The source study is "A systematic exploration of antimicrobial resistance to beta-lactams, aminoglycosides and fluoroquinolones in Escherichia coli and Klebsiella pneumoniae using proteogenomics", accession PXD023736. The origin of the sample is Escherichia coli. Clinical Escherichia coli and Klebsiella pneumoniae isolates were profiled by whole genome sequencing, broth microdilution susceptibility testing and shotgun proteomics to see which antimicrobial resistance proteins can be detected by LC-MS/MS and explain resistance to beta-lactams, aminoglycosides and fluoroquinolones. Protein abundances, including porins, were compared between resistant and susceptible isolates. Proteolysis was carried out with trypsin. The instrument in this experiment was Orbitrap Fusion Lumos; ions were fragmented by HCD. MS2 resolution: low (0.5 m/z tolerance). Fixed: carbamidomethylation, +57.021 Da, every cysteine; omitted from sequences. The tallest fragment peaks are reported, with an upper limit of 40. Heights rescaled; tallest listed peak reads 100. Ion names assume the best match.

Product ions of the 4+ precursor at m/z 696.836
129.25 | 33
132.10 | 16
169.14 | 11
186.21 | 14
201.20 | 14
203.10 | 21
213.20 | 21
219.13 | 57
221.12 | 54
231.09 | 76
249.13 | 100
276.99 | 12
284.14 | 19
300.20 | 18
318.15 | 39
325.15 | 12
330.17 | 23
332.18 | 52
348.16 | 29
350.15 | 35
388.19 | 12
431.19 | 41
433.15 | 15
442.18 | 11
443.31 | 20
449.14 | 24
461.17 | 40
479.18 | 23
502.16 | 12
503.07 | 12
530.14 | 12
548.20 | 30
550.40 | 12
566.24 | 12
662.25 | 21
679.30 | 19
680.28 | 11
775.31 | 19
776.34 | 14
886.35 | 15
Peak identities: a2 at 249.13, b2 at 276.99, y2 at 284.14, b3-H2O at 330.17, b3 at 348.16, y5 2+ at 388.19, y3 at 502.16, y8 2+ at 550.40, y4 at 662.25, y5 at 775.31, y6-NH3 at 886.35
Best match: M[Oxidation]EAAGKPTDKPNLVCGPVQICW[Dioxidation]HK
Probability: 0.40
Precursor neutral mass: 2783.315 Da